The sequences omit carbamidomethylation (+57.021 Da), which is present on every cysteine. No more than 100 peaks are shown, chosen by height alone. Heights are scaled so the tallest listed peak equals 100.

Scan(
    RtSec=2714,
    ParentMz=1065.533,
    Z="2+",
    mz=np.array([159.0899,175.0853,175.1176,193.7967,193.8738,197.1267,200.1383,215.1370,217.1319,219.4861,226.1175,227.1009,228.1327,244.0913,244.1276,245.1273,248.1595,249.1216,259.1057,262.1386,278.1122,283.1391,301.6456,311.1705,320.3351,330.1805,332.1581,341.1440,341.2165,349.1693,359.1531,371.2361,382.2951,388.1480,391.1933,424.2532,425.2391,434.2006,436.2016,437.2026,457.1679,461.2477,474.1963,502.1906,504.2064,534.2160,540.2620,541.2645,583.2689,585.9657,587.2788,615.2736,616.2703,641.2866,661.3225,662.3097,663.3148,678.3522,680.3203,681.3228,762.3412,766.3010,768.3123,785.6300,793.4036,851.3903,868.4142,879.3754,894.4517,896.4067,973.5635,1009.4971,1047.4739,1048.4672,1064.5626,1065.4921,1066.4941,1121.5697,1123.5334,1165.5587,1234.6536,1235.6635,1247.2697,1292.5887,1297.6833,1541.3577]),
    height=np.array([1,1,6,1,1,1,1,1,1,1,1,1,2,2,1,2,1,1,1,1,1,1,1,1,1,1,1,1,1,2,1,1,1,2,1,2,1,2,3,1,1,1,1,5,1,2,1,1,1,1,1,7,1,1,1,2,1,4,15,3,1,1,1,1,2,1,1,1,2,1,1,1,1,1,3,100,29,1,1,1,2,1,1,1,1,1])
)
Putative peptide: KDDFYNIINITLPFSSDK
Estimated confidence: firm, 99%
Modified residues: none
Chemical formula: C98H148N22O31
Share of listed intensity explained: 21%
Source protein: cysteine desulfurase (Fjoh_2511, A5FGX3)
Species: Flavobacterium johnsoniae
Order taken from the database: K1-D2, F4-I7, D17-K18
Annotation: y(2) at 262.1386, y(3) at 349.1693, y(4) at 436.2016, y(5) at 583.2689, y(6) at 680.3203, y(7) at 793.4036, y(8) at 894.4517, y(10) at 1121.5697, y(11) at 1234.6536, b(2) at 244.1276, b(3) at 359.1531, b(7) at 896.4067, b(8) at 1009.4971, b(9) at 1123.5334, y(6)-H2O at 662.3097, b(2)-H2O at 226.1175, b(2)-NH3 at 227.1009, b(3)-H2O at 341.1440, b(6)-NH3 at 766.3010, b(7)-NH3 at 879.3754, a(7) at 868.4142, int PFS at 332.1581, int NII at 341.2165, int YNI at 391.1933, int PFSSD at 534.2160, y(4) M+1 at 437.2026, y(6)-H2O M+1 at 663.3148, y(6) M+1 at 681.3228, y(11) M+1 at 1235.6635

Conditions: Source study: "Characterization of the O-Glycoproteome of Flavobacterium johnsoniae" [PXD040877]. The sample originates from Flavobacterium johnsoniae UW101. Conditions of this sample: strain: UW101; material: soluble fraction; extract: SDS-PAGE gel bands, trypsin digest. The sample was digested using trypsin. Data were collected on Orbitrap Fusion Lumos.